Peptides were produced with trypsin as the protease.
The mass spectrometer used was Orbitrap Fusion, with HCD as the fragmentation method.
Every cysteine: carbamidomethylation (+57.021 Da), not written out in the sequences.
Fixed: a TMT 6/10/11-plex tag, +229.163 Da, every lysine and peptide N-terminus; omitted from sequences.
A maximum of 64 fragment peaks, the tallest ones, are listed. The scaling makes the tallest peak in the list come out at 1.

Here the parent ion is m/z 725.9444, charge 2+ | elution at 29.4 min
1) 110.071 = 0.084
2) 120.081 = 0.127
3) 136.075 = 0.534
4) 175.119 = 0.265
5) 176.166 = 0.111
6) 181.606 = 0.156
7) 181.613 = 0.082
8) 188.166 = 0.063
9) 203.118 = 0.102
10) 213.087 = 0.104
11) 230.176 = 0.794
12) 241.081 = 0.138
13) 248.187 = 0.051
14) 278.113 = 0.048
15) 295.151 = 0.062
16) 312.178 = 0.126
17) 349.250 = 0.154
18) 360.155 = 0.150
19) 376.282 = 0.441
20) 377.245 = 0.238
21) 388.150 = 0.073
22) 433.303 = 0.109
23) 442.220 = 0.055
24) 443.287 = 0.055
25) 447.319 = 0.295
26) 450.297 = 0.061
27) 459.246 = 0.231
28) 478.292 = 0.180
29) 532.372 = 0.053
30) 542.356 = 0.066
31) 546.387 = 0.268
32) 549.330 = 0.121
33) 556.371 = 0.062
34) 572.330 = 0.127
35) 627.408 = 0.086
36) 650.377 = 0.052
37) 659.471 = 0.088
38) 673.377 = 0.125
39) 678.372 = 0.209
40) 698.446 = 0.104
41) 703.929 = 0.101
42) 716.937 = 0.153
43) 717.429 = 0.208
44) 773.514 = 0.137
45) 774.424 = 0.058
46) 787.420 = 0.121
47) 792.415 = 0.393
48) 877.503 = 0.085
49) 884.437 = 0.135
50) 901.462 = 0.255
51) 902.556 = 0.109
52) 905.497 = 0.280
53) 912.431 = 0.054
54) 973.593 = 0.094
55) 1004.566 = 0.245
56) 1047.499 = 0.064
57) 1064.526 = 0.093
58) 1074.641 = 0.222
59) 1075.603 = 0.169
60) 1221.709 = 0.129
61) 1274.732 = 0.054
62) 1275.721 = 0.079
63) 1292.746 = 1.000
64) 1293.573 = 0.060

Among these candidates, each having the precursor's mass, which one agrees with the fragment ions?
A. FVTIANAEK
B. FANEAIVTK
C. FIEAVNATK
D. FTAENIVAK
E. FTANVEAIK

D fits best. Ion types: b and y; matched: 4 for A, 4 for B, 4 for C, 16 for D and 8 for E.

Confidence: secure, 99%
Fragment assignments: y1 at 376.282; y2 at 447.319; y3 at 546.387; y4 at 659.471; y5 at 773.514; y6 at 902.556; y7 at 973.593; y8 at 1074.641; b1 at 377.245; b2 at 478.292; b3 at 549.330; b4 at 678.372; b5 at 792.415; b6 at 905.497; b7 at 1004.566; b8 at 1075.603; a1 at 349.250; a2 at 450.297; a4 at 650.377; a6 at 877.503; prec-H2O^2 at 716.937; prec-NH3^2 at 717.429; immonium F at 120.081